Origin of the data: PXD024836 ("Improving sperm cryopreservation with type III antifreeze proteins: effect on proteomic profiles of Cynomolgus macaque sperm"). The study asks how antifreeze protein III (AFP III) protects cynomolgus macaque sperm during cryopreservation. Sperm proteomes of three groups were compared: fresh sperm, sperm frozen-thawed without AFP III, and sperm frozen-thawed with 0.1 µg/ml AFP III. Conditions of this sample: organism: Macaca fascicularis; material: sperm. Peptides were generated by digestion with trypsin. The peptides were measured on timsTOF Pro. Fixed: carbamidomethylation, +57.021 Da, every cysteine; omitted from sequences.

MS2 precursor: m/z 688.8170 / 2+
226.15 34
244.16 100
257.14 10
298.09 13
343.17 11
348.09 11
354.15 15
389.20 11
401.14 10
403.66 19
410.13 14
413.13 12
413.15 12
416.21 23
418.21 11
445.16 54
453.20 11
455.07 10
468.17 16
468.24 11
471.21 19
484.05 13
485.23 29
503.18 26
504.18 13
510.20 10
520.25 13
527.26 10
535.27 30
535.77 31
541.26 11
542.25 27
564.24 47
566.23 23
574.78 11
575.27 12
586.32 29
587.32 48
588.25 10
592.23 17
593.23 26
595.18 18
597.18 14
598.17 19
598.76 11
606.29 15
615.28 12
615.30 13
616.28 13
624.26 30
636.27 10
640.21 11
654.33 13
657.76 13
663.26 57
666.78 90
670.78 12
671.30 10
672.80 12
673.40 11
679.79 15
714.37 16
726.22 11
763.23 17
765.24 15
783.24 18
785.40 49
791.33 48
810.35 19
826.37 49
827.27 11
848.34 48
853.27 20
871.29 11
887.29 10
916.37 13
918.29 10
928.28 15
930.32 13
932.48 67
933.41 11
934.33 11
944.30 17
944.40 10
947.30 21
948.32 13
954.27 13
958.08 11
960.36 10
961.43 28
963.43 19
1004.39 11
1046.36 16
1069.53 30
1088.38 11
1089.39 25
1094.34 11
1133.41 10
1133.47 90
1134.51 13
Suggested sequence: FCHFAQGIGDPK (99%)
Calculated monoisotopic mass: 1375.6343 Da
Error: -10.8 ppm
Explained intensity: 38%
Precursor neutral mass: 1375.619 Da
Termini: one end was not made by the enzyme
Assigned peaks: 244.16 y2, 416.21 y4, 586.32 y6, 714.37 y7, 785.40 y8, 932.48 y9, 1069.53 y10, 535.27 y10(2+), 615.30 y11(2+), 445.16 b3, 592.23 b4, 663.26 b5, 791.33 b6, 848.34 b7, 961.43 b8, 1133.47 b10, 606.29 y11-18(2+), 944.40 b8-17, 564.24 a4, 535.77 y10(2+) iso1